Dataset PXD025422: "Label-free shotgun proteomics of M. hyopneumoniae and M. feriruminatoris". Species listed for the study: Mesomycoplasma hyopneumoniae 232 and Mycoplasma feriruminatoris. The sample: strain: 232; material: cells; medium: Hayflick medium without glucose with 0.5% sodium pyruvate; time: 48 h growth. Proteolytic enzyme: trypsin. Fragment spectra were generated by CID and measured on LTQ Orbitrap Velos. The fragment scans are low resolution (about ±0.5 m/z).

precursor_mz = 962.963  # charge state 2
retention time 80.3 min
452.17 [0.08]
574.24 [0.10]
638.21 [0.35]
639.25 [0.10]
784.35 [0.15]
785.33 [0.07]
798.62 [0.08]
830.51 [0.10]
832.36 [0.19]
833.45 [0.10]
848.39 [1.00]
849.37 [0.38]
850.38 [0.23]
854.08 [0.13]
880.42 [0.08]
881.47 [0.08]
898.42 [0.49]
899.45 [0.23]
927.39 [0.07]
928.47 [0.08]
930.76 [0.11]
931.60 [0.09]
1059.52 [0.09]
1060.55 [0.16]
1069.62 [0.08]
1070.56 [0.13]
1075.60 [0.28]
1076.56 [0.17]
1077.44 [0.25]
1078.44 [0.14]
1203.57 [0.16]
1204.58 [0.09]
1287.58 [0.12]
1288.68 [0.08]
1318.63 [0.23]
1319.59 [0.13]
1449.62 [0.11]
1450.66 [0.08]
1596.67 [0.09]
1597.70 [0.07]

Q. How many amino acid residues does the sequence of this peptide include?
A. 17 amino acid residues.

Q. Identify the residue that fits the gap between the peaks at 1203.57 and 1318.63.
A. The match is aspartate (D): gap 115.06, residue mass 115.03.

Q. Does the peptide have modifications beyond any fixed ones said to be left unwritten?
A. Yes, the peptide bears oxidation on M14.

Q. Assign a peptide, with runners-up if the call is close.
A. LSQFMDQINPLGEM[+15.9949]ASK
Reliability: very high, 99%

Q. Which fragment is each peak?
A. y4 452.17 | y6 638.21 | y8 848.39 | y10 1075.60 | y11 1203.57 | y12 1318.63 | y13 1449.62 | y14 1596.67 | b7 850.38 | b9 1077.44 | b11 1287.58 | y15-H2O++ 854.08 | b7-H2O 832.36 | b9-H2O 1059.52 | y6 iso1 639.25 | b7-H2O iso1 833.45 | y8 iso1 849.37 | y10 iso1 1076.56 | b9 iso1 1078.44 | y11 iso1 1204.58 | b11 iso1 1288.68 | y12 iso1 1319.59 | y13 iso1 1450.66 | y14 iso1 1597.70

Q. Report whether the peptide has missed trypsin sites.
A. None were missed.